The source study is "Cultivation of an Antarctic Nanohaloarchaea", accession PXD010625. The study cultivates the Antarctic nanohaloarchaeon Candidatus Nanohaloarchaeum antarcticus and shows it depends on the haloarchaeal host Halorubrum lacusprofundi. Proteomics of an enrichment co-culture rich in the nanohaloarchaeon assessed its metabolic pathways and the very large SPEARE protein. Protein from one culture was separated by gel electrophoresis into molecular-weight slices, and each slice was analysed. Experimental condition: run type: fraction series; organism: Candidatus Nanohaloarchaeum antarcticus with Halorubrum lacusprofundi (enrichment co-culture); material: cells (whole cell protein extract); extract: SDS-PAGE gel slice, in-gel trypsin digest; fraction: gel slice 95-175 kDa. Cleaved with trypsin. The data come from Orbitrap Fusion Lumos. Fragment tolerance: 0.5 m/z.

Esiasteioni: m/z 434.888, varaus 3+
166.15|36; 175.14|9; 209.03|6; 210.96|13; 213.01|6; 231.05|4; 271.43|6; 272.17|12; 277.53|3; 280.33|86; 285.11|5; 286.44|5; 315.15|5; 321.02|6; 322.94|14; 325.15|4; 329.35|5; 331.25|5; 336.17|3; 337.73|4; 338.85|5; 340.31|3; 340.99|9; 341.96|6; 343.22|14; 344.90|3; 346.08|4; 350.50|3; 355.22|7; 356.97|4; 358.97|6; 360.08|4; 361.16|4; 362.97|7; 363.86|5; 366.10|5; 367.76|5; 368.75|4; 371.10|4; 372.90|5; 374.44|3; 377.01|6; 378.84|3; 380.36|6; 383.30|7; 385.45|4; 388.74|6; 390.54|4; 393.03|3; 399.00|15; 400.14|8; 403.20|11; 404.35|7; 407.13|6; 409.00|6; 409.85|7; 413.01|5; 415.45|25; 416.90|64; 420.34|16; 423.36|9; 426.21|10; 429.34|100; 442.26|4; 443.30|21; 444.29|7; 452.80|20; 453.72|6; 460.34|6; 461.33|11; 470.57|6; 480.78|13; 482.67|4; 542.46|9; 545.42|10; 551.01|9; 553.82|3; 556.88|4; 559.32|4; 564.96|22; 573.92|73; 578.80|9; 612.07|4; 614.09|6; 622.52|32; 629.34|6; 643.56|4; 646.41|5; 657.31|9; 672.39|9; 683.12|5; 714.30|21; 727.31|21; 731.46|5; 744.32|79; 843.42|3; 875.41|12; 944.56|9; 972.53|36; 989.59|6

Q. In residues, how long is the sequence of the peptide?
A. 11 amino acid residues.

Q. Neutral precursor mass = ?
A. With 1.00728 as the proton mass, (m/z − 1.00728) × 3 = 1301.642 Da.

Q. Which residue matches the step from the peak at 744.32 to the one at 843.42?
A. The interval measures 99.10 and matches valine (V), residue mass 99.07.

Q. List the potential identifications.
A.
1. RGETQGDVERR (99%)

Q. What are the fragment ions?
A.
* 429.34 = precursor-H2O(3+)
* 280.33 = y4(2+)
* 744.32 = b7
* 573.92 = y10(2+)
* 166.15 = y2(2+)
* 972.53 = b9
* 564.96 = b10(2+) or y10-H2O(2+)
* 443.30 = y3-NH3
* 343.22 = b3
* 480.78 = y8(2+)
* 426.21 = b4-H2O
* 545.42 = y9(2+)
* 175.14 = y1
* 460.34 = y3
* 629.34 = b6
* 731.46 = y6
* 331.25 = y2
* 559.32 = y4
* 843.42 = b8